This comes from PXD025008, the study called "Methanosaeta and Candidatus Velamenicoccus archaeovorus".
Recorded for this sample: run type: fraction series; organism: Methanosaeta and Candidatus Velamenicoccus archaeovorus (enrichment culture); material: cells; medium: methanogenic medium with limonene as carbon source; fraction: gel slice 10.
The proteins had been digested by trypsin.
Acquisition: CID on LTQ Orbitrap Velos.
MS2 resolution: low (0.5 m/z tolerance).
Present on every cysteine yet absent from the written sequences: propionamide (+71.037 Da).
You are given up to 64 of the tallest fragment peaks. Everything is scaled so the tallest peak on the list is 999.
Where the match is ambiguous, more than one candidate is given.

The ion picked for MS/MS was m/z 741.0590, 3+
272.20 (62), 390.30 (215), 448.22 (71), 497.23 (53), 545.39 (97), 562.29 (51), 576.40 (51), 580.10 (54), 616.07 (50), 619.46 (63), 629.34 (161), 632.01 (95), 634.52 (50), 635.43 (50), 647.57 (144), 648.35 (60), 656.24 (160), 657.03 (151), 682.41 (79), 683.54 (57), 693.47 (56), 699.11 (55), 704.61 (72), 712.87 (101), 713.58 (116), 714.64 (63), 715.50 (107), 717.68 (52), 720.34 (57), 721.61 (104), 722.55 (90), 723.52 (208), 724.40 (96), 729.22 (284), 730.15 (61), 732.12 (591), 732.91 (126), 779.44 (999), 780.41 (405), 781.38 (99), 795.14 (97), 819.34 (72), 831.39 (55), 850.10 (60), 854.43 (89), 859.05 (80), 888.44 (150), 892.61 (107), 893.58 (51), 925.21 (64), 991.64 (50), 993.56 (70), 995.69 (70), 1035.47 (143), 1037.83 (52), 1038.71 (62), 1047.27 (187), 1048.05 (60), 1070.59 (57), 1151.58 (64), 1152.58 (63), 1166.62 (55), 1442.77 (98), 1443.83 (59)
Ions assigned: 390.30 (y7++), 545.39 (y5), 576.40 (y11++), 682.41 (y6), 712.87 (b13-H2O++), 732.12 (b6), 779.44 (y7), 780.41 (y7 isotope), 795.14 (y15++), 850.10 (y16-H2O++), 859.05 (y16++), 892.61 (y8), 893.58 (y8 isotope), 993.56 (y9), 995.69 (b18++), 1047.27 (y19++), 1070.59 (b9), 1151.58 (y11), 1442.77 (b13), 1443.83 (b13 isotope)
Proposed sequence: KNMMQVPLQGTTIPHDVVGR
How sure: very high, 99%
Theoretical neutral mass: 2220.1507 Da; Precursor mass error: +2.0 ppm; Cleavages seen: 11 of 19; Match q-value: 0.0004